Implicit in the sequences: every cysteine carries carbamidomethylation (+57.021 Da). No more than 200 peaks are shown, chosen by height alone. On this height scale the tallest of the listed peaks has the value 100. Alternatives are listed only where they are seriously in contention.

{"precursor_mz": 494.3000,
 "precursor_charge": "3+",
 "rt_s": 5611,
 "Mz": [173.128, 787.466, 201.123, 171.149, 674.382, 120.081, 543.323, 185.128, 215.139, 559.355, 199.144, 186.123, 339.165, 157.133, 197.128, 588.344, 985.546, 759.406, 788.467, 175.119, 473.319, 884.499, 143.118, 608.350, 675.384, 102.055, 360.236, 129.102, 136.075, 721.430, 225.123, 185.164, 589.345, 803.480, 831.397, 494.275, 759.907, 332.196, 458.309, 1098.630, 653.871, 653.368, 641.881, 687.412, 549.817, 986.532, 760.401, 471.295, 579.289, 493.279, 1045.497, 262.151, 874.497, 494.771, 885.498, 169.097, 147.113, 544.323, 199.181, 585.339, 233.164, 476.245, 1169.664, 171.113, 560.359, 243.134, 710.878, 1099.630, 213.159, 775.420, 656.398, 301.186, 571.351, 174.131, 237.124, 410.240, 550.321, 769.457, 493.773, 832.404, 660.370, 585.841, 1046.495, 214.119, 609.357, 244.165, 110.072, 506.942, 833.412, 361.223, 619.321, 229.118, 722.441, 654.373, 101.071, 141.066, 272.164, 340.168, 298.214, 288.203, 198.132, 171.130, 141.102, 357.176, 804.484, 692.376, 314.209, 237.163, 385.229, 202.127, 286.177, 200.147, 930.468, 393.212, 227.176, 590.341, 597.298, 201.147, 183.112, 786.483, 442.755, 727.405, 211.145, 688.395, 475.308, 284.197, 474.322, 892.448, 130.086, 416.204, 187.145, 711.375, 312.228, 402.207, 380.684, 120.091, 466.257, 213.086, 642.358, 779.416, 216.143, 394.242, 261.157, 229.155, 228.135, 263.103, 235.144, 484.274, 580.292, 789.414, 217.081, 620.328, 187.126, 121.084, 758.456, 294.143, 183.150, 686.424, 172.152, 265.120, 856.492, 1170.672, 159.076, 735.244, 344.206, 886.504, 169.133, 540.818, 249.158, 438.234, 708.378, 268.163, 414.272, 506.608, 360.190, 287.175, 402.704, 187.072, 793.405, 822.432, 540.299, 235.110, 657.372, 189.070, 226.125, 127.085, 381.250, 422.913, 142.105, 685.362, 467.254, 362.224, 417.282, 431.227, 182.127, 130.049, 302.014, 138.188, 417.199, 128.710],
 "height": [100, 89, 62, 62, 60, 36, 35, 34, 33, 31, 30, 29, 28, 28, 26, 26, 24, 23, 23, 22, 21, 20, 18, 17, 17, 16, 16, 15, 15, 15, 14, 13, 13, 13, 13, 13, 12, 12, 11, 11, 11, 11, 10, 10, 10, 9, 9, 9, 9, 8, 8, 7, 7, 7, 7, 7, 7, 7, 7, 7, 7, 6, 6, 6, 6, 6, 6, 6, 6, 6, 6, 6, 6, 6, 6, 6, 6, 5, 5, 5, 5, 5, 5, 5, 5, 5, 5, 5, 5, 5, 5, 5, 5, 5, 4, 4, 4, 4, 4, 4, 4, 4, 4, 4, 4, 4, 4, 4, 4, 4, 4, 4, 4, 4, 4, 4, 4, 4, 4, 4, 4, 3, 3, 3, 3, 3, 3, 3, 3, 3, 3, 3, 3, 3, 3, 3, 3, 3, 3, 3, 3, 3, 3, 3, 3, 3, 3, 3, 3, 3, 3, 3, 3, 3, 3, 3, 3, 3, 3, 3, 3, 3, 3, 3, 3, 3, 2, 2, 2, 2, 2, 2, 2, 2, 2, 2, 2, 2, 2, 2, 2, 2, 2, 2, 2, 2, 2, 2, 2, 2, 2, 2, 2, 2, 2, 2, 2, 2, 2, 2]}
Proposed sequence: VVIALTYIHGIGPK, probability 99%
Mods: none
Calculated mass: 1479.8813 Da
Error: -2.1 ppm
Matched intensity: 19%
Cleavages seen: 12 of 13
Measured neutral mass: 1479.878 Da
Peak identities: immonium H = 110.072, y(1)-18 = 129.102, y(1)-17 = 130.086, immonium Y = 136.075, y(1) = 147.113, a(2) = 171.149, a(2) 13C = 172.152, b(2) = 199.144, b(2) 13C = 200.147, y(2) = 244.165, y(3) = 301.186, b(3) = 312.228, y(7)^2+ = 361.223, y(4) = 414.272, y(8)^2+ = 442.755, y(5) = 471.295, y(9)-18^2+ = 484.274, y(10)-18^2+ = 540.818, y(10)^2+ = 549.817, y(10)^2+ 13C = 550.321, y(11)^2+ = 585.339, y(11)^2+ 13C = 585.841, y(6) = 608.350, y(6) 13C = 609.357, y(12)^2+ = 641.881, y(7) = 721.430, y(8) = 884.499, y(8) 13C = 885.498, y(8) 13C2 = 886.504, y(9) = 985.546, y(10) = 1098.630, y(10) 13C = 1099.630, y(11) = 1169.664, y(11) 13C = 1170.672
Probably co-isolated: ELNVPDIRDYAVDIGKR (4+), giving y(1) = 175.119, b(2) = 243.134, b(3) = 357.176, y(3) = 360.236, y(4) = 473.319, y(5) = 588.344, y(6) = 687.412, y(7) = 758.456

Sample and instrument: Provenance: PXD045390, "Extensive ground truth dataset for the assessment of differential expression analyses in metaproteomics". The proteins underwent trypsin digestion. The instrument in this experiment was Orbitrap Exploris 480; ions were fragmented by HCD.